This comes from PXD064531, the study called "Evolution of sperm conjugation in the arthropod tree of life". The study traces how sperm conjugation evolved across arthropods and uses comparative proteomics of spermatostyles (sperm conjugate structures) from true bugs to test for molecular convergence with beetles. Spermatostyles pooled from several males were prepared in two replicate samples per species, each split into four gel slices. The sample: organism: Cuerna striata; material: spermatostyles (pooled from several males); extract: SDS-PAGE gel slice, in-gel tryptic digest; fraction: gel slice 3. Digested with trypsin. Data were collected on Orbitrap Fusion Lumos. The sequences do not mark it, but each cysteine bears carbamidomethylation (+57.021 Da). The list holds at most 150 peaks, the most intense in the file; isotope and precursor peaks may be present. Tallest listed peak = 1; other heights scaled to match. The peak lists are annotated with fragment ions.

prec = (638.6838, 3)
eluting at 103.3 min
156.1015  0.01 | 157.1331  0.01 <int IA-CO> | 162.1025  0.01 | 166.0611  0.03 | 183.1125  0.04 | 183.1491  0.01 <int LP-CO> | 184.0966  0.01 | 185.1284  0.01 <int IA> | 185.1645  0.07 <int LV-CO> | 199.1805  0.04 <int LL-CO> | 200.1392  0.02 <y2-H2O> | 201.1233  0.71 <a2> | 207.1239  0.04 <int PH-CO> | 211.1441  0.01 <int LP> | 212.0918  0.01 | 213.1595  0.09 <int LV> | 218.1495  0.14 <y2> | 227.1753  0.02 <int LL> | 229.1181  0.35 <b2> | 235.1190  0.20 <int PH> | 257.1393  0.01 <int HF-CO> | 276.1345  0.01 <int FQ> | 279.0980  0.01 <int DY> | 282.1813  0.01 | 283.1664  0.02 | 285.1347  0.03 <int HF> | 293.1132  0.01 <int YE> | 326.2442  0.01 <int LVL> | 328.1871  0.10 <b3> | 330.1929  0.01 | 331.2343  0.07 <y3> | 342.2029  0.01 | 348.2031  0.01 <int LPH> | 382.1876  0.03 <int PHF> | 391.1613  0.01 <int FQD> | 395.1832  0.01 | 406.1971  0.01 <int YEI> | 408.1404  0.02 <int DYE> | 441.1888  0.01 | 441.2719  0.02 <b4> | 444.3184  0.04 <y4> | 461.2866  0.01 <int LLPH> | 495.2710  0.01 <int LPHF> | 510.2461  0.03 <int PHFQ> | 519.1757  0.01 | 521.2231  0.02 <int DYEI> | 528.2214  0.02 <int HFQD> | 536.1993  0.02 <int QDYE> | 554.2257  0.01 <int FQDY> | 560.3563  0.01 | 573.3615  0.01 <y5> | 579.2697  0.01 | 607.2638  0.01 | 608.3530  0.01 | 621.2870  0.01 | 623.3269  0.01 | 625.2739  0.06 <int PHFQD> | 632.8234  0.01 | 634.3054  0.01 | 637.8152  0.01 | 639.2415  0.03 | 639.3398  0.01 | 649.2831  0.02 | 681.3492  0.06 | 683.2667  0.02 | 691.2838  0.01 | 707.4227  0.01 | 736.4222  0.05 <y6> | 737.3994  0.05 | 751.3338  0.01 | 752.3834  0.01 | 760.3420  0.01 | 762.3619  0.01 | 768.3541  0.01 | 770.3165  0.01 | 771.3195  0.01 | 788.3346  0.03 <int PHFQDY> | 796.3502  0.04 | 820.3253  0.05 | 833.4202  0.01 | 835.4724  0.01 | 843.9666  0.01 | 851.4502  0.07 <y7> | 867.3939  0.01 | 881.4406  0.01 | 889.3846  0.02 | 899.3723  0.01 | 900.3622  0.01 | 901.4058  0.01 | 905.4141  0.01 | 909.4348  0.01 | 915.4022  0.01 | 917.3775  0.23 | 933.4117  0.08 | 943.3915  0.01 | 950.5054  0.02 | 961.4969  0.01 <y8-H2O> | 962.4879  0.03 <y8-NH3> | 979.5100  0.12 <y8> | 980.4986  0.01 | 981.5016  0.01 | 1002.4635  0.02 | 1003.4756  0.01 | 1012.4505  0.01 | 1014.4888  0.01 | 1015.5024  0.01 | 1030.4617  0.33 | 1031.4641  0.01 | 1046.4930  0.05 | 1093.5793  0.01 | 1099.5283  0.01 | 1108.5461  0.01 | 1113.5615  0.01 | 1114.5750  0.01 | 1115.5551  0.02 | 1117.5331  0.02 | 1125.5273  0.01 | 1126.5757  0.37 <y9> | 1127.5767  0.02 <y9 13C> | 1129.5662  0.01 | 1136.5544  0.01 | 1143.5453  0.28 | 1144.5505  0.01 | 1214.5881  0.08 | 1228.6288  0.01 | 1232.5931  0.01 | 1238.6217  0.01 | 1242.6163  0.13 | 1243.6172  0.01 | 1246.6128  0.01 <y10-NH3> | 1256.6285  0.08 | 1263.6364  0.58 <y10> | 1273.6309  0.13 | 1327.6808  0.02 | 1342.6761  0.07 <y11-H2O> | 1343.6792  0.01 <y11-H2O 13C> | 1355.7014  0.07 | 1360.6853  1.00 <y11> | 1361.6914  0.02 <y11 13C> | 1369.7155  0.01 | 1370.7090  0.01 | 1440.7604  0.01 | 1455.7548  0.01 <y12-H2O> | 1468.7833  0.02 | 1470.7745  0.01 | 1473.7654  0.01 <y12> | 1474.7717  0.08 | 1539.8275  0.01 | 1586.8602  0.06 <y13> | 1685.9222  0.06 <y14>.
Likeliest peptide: DLVLLPHFQDYEIIAK [99%]
Mods: none; Precursor mass error: -0.1 ppm; Share of listed intensity explained: 65%; Bond coverage: 13 of 15; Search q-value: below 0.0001; Source protein: EF-hand domain-containing protein (g.40044, A0A1B6FWI5)